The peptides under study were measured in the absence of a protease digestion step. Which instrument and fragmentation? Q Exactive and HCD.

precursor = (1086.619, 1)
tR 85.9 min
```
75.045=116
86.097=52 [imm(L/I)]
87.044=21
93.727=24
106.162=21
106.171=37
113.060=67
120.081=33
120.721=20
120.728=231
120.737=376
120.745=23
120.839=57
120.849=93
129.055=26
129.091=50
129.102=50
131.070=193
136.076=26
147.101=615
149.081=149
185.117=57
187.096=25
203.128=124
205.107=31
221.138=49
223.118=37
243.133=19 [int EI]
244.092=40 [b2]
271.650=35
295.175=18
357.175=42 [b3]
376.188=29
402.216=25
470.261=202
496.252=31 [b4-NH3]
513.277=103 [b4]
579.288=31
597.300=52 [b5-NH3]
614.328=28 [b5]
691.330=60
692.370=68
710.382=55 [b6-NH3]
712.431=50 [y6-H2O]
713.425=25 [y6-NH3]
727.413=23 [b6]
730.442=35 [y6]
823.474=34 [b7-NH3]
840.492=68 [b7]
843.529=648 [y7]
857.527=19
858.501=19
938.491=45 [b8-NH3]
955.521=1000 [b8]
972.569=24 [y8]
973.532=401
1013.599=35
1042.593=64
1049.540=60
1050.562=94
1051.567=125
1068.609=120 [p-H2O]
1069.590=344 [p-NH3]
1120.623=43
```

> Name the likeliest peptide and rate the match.
1. NEIRTLIDL (prob. 99%)